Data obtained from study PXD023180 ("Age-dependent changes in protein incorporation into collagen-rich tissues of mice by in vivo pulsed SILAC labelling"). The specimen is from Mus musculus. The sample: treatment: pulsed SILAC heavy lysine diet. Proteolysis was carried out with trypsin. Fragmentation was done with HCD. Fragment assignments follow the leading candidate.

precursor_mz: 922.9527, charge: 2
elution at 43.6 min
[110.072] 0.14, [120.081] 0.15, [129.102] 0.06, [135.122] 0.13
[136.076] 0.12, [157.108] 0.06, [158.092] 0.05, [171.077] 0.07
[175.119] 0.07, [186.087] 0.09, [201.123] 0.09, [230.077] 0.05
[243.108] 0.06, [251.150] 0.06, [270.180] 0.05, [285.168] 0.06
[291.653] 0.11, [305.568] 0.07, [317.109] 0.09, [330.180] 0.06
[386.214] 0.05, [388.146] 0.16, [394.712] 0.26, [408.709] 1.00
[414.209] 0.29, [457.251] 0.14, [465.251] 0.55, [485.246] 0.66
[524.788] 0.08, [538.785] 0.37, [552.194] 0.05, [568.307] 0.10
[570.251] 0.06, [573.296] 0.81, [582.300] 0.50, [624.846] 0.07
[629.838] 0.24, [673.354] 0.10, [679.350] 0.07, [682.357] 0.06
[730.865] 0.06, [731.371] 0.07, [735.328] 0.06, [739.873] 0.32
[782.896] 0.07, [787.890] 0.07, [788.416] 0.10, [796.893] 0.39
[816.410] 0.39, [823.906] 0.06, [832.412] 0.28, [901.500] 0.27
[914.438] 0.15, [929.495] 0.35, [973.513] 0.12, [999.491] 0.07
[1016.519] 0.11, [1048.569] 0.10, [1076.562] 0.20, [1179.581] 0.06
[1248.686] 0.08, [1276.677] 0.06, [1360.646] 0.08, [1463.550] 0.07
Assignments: 1360.646 y12 | 285.168 b2 | 414.209 b3 | 485.246 b4 | 582.300 b5 | 679.350 b6 | 816.410 b7 | 929.495 b8 | 465.251 b8^2+ | 1076.562 b9 | 538.785 b9^2+ | 1276.677 b11 | 682.357 b12^2+ | 739.873 b13^2+ | 796.893 b14^2+ | 832.412 b15^2+ | 552.194 y5-17 | 573.296 b10-18^2+ | 629.838 b11-18^2+ | 673.354 b12-18^2+ | 730.865 b13-18^2+ | 787.890 b14-18^2+ | 823.906 b15-17^2+ | 386.214 a3 | 457.251 a4 | 788.416 a7 | 901.500 a8 | 1048.569 a9 | 1248.686 a11 | 914.438 prec-17^2+ | 158.092 int(NA-28) | 186.087 int(NA) | 201.123 int(SI) | 230.077 int(DN) | 251.150 int(HI) | 317.109 int(SDN) | 388.146 int(SDNA) | 110.072 immonium H | 120.081 immonium F | 136.076 immonium Y | 731.371 b13-18^2+ isotope
Leading candidate: RQEAPPHIFSISDNAY (near certain, 99%)
Formula: C82H121N23O26
Theoretical neutral mass: 1843.8853 Da
Intensity explained: 73%
Neutral mass: 1843.891 Da
Residues whose order the peaks leave open: R1-Q2, S10-I11